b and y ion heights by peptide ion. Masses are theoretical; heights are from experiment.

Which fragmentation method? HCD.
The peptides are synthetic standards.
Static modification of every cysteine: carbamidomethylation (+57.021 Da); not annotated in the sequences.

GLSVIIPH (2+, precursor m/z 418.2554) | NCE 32
#1 156.077[23] [y1]
#2 171.113[13] [b2]
#3 253.130[100] [y2]
#4 258.145[7] [b3]
#5 366.214[7] [y3]
#6 479.298[8] [y4]
#7 578.366[2] [y5]
#8 665.398[3] [y6]

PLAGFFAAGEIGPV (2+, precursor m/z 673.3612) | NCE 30
#1 118.086[2] [y1]
#2 211.144[4] [b2]
#3 215.139[100] [y2]
#4 272.160[48] [y3]
#5 282.181[5] [b3]
#6 339.203[3] [b4]
#7 385.245[6] [y4]
#8 486.271[7] [b5]
#9 571.309[2] [y6]
#10 633.340[10] [b6]
#11 704.377[12] [b7]
#12 775.414[9] [b8]
#13 832.435[3] [b9]
#14 961.478[21] [b10]
#15 1074.562[6] [b11]
#16 1131.583[6] [b12]

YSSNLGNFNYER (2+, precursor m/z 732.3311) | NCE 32
#1 175.119[17] [y1]
#2 251.103[21] [b2]
#3 304.162[9] [y2]
#4 450.204[2] [y7 2+]
#5 452.178[7] [b4]
#6 467.225[10] [y3]
#7 506.746[1] [y8 2+]
#8 565.262[7] [b5]
#9 581.268[18] [y4]
#10 728.336[19] [y5]
#11 842.379[17] [y6]
#12 883.394[3] [b8]
#13 899.401[100] [y7]
#14 1012.485[22] [y8]
#15 1126.528[11] [y9]
#16 1213.560[17] [y10]
#17 1300.592[9] [y11]

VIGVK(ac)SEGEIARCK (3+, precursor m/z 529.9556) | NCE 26
#1 213.160[7] [b2]
#2 270.181[2] [b3]
#3 525.256[5] [y9 2+]
#4 534.282[1] [y4]
#5 610.309[14] [y10 2+]
#6 659.843[3] [y11 2+]
#7 688.354[100] [y12 2+]
#8 744.896[8] [y13 2+]
#9 833.430[2] [y7]
#10 1049.504[3] [y9]

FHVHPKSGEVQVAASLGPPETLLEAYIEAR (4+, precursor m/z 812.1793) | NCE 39
#1 175.119[64] [y1]
#2 246.156[61] [y2]
#3 285.135[60] [b2]
#4 375.199[25] [y3]
#5 384.203[39] [b3]
#6 449.239[13] [b12 3+]
#7 488.283[25] [y4]
#8 521.262[47] [b4]
#9 559.791[14] [b10 2+]
#10 623.820[35] [b11 2+]
#11 651.346[55] [y5]
#12 673.354[32] [b12 2+]
#13 708.873[20] [b13 2+]
#14 722.383[82] [y6]
#15 744.391[18] [b14 2+]
#16 746.410[7] [b6]
#17 751.398[11] [y13 2+]
#18 779.909[15] [y14 2+]
#19 787.907[18] [b15 2+]
#20 851.426[100] [y7]
#21 872.960[26] [b17 2+]
#22 890.463[8] [b8]
#23 921.487[8] [b18 2+]
#24 964.510[80] [y8]
#25 1019.506[17] [b9]
#26 1024.533[5] [b29 3+]
#27 1077.594[22] [y9]
#28 1118.574[11] [b10]
#29 1178.642[15] [y10]
#30 1307.684[8] [y11]
#31 1404.737[25] [y12]

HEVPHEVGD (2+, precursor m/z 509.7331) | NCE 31
#1 134.045[1] [y1]
#2 191.066[6] [y2]
#3 267.109[15] [b2]
#4 290.135[3] [y3]
#5 300.648[49] [b5 2+]
#6 365.169[100] [b6 2+]
#7 366.177[11] [b3]
#8 414.704[21] [b7 2+]
#9 419.177[1] [y4]
#10 443.214[9] [b8 2+]
#11 463.230[7] [b4]
#12 556.236[4] [y5]
#13 600.289[10] [b5]
#14 653.289[11] [y6]
#15 729.331[7] [b6]
#16 752.357[5] [y7]
#17 881.400[3] [y8]